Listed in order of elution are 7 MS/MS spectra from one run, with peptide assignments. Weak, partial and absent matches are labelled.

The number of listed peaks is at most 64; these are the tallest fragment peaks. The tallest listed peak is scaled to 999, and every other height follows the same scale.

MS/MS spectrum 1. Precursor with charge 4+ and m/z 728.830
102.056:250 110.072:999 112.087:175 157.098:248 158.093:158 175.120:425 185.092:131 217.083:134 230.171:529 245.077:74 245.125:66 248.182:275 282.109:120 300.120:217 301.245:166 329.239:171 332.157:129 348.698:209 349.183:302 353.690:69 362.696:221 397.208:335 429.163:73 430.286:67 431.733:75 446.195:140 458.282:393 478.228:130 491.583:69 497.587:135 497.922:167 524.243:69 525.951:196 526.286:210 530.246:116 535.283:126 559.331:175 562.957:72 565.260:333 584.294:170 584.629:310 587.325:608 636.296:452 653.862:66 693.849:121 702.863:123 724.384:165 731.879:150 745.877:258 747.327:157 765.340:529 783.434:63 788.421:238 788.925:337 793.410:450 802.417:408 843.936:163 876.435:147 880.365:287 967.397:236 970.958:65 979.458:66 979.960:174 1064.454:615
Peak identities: {"175.120": "y1", "349.183": "y3", "478.228": "y4", "565.260": "y5", "636.296": "y6", "765.340": "y7", "880.365": "y8", "967.397": "y9", "1064.454": "y10", "329.239": "b1", "458.282": "b2", "587.325": "b3", "724.384": "b4", "362.696": "b4^2", "446.195": "b5^2", "530.246": "b11^3", "158.093": "y1-NH3", "245.125": "y2-NH3", "332.157": "y3-NH3", "747.327": "y7-H2O", "353.690": "b4-H2O^2", "793.410": "b5-H3PO4", "397.208": "b5-H3PO4^2", "745.877": "b11-H3PO4^2", "802.417": "b12-H3PO4^2", "301.245": "a1", "430.286": "a2", "559.331": "a3", "157.098": "int. PS-CO", "185.092": "int. PS", "217.083": "int. SE", "245.077": "int. DE", "282.109": "int. PSD-H2O", "300.120": "int. PSD", "429.163": "int. PSDE", "102.056": "immonium E", "110.072": "immonium H", "112.087": "immonium R-NH3", "230.171": "cleaved tag"}
Best candidate: [TMT6plex]-VEEHS[Phospho]PLERDSLM[Oxidation]PSDEASESSR - high, 98%
Modified residues: a TMT 6/10/11-plex tag on the N-terminus, phosphorylation on S5 and oxidation on M13; Bond coverage: 15 of 22; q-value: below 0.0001; Source protein: Voltage-dependent L-type calcium channel subunit beta-3 (Cacnb3, P54285); Taxon: Mus musculus

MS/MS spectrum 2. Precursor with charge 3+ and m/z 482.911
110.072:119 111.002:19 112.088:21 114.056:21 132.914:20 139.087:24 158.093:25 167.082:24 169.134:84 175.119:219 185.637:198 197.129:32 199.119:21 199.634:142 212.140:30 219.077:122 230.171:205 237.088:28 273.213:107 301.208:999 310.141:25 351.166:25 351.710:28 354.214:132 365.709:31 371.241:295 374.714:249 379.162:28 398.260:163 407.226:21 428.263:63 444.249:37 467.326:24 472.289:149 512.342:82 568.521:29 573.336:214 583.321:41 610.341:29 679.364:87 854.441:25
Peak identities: {"175.119": "y1", "371.241": "y3", "472.289": "y4", "573.336": "y5", "301.208": "b1", "398.260": "b2", "610.341": "b4", "158.093": "y1-NH3", "354.214": "y3-NH3", "854.441": "y8-H3PO4", "679.364": "b5-H3PO4", "273.213": "a1", "169.134": "int. PV-CO", "197.129": "int. PV", "310.141": "int. PPD", "112.088": "immonium R-NH3", "230.171": "cleaved tag"}
Best candidate: [TMT6plex]-APPDS[Phospho]PTTPVR - high, 98%
Modified residues: a TMT 6/10/11-plex tag on the N-terminus and phosphorylation on S5; Bond coverage: 7 of 10; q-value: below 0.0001; Source protein: Tau-tubulin kinase 1 (Ttbk1, Q6PCN3); Taxon: Mus musculus

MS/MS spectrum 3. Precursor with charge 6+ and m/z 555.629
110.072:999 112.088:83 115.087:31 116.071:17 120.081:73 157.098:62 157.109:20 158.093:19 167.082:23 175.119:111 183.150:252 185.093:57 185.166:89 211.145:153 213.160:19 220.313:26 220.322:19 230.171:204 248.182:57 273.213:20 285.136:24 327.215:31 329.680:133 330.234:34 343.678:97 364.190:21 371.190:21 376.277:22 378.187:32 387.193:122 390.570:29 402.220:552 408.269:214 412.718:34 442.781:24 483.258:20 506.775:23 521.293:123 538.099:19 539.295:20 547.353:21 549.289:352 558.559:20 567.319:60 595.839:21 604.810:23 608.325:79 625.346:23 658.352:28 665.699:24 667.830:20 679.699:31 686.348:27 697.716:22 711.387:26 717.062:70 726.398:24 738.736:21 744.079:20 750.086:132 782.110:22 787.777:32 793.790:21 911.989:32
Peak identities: {"175.119": "y1", "408.269": "y5^2", "402.220": "b2", "549.289": "b3", "686.348": "b4", "343.678": "b4^2", "387.193": "b5^2", "157.109": "y1-H2O", "158.093": "y1-NH3", "442.781": "y6-H3PO4^2", "911.989": "y14-H3PO4^2", "378.187": "b5-H2O^2", "483.258": "b7-H2O^2", "521.293": "a3", "658.352": "a4", "539.295": "precursor-H3PO4^6", "157.098": "int. SP-CO", "167.082": "int. SP-H2O", "183.150": "int. PI-CO", "185.093": "int. SP", "185.166": "int. IV-CO", "211.145": "int. PI", "213.160": "int. IV", "285.136": "int. FH", "327.215": "int. LGR", "110.072": "immonium H", "112.088": "immonium R-NH3", "120.081": "immonium F", "230.171": "cleaved tag"}
Best candidate: [TMT6plex]-GDFHSPIVLGRPPNTEDRES[Phospho]PSVK[TMT6plex]R - low, 45%; alternatively [TMT6plex]-GDFHS[Phospho]PIVLGRPPNTEDRESPSVK[TMT6plex]R - very low, 35%
Same sequence; the site is what is uncertain.
Source protein: Myocyte-specific enhancer factor 2A (Mef2a, Q60929); Taxon: Mus musculus

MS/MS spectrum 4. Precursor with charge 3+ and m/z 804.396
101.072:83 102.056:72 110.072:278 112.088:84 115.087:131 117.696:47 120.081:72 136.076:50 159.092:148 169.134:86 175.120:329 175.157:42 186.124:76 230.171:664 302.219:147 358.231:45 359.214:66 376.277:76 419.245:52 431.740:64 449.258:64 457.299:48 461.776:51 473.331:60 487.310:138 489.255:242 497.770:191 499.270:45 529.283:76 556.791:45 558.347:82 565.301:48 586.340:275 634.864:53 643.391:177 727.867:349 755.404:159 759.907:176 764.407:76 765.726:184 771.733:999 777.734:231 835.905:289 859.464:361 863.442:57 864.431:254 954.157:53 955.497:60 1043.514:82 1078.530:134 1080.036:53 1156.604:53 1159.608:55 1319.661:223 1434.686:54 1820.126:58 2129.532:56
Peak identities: {"175.120": "y1", "643.391": "y5", "859.464": "y7", "457.299": "b3", "586.340": "b4", "497.770": "b7^2", "755.404": "y6-NH3", "1043.514": "y9-H3PO4", "1156.604": "y10-H3PO4", "1319.661": "y11-H3PO4", "1434.686": "y12-H3PO4", "864.431": "y14-H3PO4^2", "431.740": "b6-NH3^2", "489.255": "b7-NH3^2", "727.867": "b11-H3PO4^2", "835.905": "b13-H3PO4^2", "558.347": "a4", "771.733": "precursor-H3PO4^3", "101.072": "immonium Q", "102.056": "immonium E", "110.072": "immonium H", "112.088": "immonium R-NH3", "136.076": "immonium Y", "230.171": "cleaved tag"}
Best candidate: [TMT6plex]-GLGEHRDYLS[Phospho]DSELNQLR - high, 99%
Modified residues: a TMT 6/10/11-plex tag on the N-terminus and phosphorylation on S10; Bond coverage: 6 of 17; Source protein: Protein bassoon (Bsn, O88737); Taxon: Mus musculus

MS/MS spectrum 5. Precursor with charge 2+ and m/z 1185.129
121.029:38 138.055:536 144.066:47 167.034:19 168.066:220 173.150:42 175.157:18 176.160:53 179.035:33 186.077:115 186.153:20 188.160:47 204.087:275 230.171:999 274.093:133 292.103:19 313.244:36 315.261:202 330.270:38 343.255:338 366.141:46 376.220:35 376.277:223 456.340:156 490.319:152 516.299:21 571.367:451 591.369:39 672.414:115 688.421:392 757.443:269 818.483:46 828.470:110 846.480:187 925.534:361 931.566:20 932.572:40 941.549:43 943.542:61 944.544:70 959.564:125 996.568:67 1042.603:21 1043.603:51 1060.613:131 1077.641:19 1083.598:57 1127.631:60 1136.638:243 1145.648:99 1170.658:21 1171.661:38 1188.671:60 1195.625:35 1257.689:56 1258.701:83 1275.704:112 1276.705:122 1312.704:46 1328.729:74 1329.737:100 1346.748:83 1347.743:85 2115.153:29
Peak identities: {"376.277": "y1", "490.319": "y2", "591.369": "y3", "688.421": "y4", "343.255": "b1", "456.340": "b2", "571.367": "b3", "672.414": "b4", "846.480": "b6", "959.564": "b7", "1060.613": "b8", "1188.671": "b9", "1275.704": "b10", "1346.748": "b11", "757.443": "y5-H3PO4", "925.534": "y7-H3PO4", "996.568": "y8-H3PO4", "1083.598": "y9-H3PO4", "1312.704": "y11-H3PO4", "828.470": "b6-H2O", "941.549": "b7-H2O", "1042.603": "b8-H2O", "1170.658": "b9-H2O", "1257.689": "b10-H2O", "1328.729": "b11-H2O", "315.261": "a1", "818.483": "a6", "931.566": "a7", "230.171": "cleaved tag", "1258.701": "b10-H2O+i", "1276.705": "b10+i", "1329.737": "b11-H2O+i", "1347.743": "b11+i"}
Best candidate: [TMT6plex]-ILDTSSLTQSAPAS[Phospho]PTNK[TMT6plex] - high, 99%
Modified residues: a TMT 6/10/11-plex tag on the N-terminus, phosphorylation on S14 and a TMT 6/10/11-plex tag on K18; Bond coverage: 14 of 17; Source protein: Regulatory-associated protein of mTOR (Rptor, Q8K4Q0); Taxon: Mus musculus

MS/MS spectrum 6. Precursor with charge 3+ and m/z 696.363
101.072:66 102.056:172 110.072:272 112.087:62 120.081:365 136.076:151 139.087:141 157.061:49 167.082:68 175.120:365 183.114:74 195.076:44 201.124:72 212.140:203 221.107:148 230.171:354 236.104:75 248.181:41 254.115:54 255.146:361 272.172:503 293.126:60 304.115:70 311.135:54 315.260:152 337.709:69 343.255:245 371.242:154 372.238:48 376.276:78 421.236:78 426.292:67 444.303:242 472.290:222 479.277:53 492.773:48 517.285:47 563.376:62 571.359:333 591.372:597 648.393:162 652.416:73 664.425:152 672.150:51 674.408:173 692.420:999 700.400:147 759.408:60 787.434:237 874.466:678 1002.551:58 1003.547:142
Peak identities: {"175.120": "y1", "272.172": "y2", "371.242": "y3", "472.290": "y4", "571.359": "y5", "700.400": "y6", "787.434": "y7", "874.466": "y8", "343.255": "b1", "444.303": "b2", "591.372": "b3", "692.420": "b4", "255.146": "y2-NH3", "426.292": "b2-H2O", "674.408": "b4-H2O", "1002.551": "b8-H3PO4", "315.260": "a1", "563.376": "a3", "664.425": "a4", "183.114": "int. IS-H2O", "201.124": "int. IS", "304.115": "int. SSE", "102.056": "immonium E", "112.087": "immonium R-NH3", "120.081": "immonium F", "230.171": "cleaved tag"}
Best candidate: [TMT6plex]-ITFTPSS[Phospho]GISSEVTVPR - low, 45%; alternatively [TMT6plex]-ITFTPS[Phospho]SGISSEVTVPR - low, 45%; alternatively [TMT6plex]-ITFT[Phospho]PSSGISSEVTVPR - very low, 5%
Same sequence; the site is what is uncertain.
Source protein: Tenascin-R (Tnr, Q8BYI9); Taxon: Mus musculus

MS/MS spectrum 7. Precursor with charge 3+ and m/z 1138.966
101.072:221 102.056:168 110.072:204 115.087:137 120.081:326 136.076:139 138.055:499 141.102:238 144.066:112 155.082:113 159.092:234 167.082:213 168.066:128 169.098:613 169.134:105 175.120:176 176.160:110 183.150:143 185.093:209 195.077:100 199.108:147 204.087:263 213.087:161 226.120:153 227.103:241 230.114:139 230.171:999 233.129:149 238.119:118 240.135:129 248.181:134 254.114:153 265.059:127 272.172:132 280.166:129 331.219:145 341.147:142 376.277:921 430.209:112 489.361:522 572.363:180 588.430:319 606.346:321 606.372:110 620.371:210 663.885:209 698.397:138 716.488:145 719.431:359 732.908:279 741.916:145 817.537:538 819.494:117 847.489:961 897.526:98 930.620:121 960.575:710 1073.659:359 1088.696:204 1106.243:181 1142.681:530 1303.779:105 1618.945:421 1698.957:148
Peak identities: {"376.277": "y1", "489.361": "y2", "588.430": "y3", "716.488": "y4", "817.537": "y5", "930.620": "y6", "1088.696": "y8", "1303.779": "y10", "1618.945": "y13", "331.219": "b1", "606.346": "b3", "719.431": "b4", "847.489": "b5", "960.575": "b6", "1073.659": "b7", "1142.681": "b8-H3PO4", "1698.957": "b14-H3PO4", "819.494": "a5", "141.102": "int. PA-CO", "167.082": "int. PS-H2O", "169.098": "int. PA", "185.093": "int. PS", "230.114": "int. TQ", "265.059": "int. S[Phospho]P", "430.209": "int. PAFN", "101.072": "immonium Q", "120.081": "immonium F", "230.171": "cleaved tag"}
Best candidate: [TMT6plex]-TFQLQLLS[Phospho]PSSSVVPAFNTGTITQVIK[TMT6plex] - high, 98%
Modified residues: a TMT 6/10/11-plex tag on the N-terminus, phosphorylation on S8 and a TMT 6/10/11-plex tag on K27; Bond coverage: 15 of 26; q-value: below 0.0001; Source protein: AP-1 complex subunit gamma-1 (Ap1g1, P22892); Taxon: Mus musculus

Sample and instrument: The analysed material came from Mus musculus. The sample: method: TMT labelled, phosphopeptide enrichment, LC-MS/MS. Proteins were subjected to digestion with trypsin. Precursor fragmentation: HCD.